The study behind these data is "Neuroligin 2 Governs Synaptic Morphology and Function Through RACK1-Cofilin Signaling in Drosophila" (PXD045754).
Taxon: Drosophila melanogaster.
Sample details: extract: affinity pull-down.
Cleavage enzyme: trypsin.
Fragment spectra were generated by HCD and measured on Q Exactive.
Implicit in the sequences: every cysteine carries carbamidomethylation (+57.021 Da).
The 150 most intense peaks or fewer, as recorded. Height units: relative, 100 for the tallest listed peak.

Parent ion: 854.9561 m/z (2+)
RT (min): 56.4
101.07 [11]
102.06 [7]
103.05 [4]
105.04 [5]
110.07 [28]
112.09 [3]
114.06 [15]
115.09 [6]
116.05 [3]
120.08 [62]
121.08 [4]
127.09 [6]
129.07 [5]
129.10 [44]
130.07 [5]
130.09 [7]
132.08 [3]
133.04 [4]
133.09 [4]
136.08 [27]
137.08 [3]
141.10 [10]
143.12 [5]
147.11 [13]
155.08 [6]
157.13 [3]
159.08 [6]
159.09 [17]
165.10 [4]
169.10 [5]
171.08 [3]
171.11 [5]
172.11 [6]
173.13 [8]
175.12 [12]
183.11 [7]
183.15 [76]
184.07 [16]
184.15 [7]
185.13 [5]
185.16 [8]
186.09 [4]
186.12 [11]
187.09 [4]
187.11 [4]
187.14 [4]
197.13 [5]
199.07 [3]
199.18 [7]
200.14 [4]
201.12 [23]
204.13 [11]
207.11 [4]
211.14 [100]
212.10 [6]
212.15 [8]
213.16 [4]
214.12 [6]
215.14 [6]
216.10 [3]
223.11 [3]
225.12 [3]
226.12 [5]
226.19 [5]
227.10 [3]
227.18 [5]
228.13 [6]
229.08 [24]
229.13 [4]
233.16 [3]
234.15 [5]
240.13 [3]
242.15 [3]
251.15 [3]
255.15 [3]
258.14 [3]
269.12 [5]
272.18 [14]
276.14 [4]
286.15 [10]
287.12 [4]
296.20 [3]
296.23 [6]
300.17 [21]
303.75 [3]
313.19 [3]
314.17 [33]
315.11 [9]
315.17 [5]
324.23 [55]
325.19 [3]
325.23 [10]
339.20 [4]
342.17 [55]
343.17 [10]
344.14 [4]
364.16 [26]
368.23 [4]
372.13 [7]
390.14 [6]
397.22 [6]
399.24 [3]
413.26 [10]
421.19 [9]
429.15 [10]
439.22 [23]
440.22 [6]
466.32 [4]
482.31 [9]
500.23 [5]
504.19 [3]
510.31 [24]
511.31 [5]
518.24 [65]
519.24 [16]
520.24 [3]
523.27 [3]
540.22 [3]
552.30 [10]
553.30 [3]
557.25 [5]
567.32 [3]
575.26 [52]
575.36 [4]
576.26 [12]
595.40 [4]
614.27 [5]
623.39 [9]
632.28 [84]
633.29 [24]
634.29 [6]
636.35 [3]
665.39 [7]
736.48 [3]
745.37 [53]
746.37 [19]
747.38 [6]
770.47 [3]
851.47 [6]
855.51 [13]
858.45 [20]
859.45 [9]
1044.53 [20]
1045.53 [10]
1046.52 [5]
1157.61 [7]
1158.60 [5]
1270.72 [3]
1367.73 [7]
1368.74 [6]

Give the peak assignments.
m/z 147.11: y1 +K
m/z 204.13: y2 +G
m/z 364.16: y3 +C
m/z 421.19: y4 +G
m/z 518.24: y5 +P
m/z 575.26: y6 +G
m/z 632.28: y7 +G
m/z 745.37: y8 +L
m/z 858.45: y9 +I
m/z 1044.53: y10 +W
m/z 1157.61: y11 +I
m/z 114.06: b1 +[Acetyl]-A
m/z 229.08: b2 +D
m/z 342.17: b3 +I
m/z 439.22: b4 +P
m/z 552.30: b5 +I
m/z 665.39: b6 +I
m/z 851.47: b7 +W
m/z 129.10: y1-H2O
m/z 130.09: y1-NH3
m/z 186.12: y2-H2O
m/z 187.11: y2-NH3
m/z 314.17: a3
m/z 212.10: int GGP
m/z 228.13: int LGG
m/z 269.12: int GGPG
m/z 315.11: int PGC
m/z 324.23: int IPI
m/z 372.13: int GPGC
m/z 413.26: int IIW
m/z 510.31: int PIIW
m/z 623.39: int PIIWI
m/z 736.48: int PIIWIL
m/z 133.04: imm(C(cam))
m/z 159.09: imm(W)
m/z 315.17: a3 M+1
m/z 325.23: int IPI M+1
m/z 343.17: b3 M+1
m/z 440.22: b4 M+1
m/z 511.31: int PIIW M+1
m/z 519.24: y5 M+1
m/z 520.24: y5 M+2
m/z 553.30: b5 M+1
m/z 576.26: y6 M+1
m/z 633.29: y7 M+1
m/z 634.29: y7 M+2
m/z 746.37: y8 M+1
m/z 859.45: y9 M+1
m/z 1045.53: y10 M+1
m/z 1046.52: y10 M+2
m/z 1158.60: y11 M+1

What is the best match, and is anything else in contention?
[Acetyl]-ADIPIIWILGGPGCGK
ID confidence: 99%
Other candidates: none in contention

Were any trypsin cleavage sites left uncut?
Count: 0.

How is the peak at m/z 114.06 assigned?
m/z 114.06 represents b1, namely the first residue (A), charge 1+.

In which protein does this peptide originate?
Adenylate kinase 1 (Ak1, Q8IQG9), residues 30 to 45.

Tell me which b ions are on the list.
b1, b2, b3, b4, b5, b6 and b7.